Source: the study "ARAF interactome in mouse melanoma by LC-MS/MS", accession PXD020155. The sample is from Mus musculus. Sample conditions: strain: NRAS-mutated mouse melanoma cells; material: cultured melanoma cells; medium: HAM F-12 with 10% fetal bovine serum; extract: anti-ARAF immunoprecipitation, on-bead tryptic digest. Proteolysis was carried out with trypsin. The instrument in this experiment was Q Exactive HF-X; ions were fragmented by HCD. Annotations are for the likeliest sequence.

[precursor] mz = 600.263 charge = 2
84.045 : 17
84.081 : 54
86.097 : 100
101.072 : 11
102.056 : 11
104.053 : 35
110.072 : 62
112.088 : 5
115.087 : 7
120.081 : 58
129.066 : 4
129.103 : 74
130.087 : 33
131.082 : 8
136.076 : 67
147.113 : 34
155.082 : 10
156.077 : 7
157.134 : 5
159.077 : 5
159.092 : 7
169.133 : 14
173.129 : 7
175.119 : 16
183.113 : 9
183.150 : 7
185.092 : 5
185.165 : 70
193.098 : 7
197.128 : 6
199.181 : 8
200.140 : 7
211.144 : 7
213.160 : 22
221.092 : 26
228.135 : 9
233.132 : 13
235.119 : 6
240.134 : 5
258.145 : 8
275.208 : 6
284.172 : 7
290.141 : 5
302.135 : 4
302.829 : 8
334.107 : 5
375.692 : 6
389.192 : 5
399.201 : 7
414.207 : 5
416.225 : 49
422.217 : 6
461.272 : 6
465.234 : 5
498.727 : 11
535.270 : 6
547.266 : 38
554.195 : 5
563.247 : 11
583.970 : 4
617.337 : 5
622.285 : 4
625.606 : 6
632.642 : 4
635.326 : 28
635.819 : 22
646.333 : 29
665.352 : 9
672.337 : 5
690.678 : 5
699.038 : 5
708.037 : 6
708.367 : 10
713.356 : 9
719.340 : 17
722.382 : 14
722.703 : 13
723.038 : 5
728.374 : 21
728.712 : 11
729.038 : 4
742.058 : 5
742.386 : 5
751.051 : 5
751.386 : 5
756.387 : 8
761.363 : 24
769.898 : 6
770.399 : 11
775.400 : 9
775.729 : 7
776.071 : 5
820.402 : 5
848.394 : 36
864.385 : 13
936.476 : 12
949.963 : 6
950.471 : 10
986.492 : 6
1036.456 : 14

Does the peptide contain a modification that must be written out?
No reportable modification.

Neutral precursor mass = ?
Subtract 1.00728 from the m/z and multiply the result by 2: 1198.511 Da.

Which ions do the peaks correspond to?
175.119,y1 +R
416.225,y4 +PSG
547.266,y5 +M
646.333,y6 +V
761.363,y7 +D
848.394,y8 +S
1036.456,y10 +GM
221.092,b2 +YG
554.195,b5 +MSD
399.201,y4-NH3
193.098,a2
302.135,internal-SDV
334.107,internal-MSD
104.053,immonium M
112.088,immonium R-NH3
136.076,immonium Y

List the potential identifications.
YGMSDVMPSGR, near certain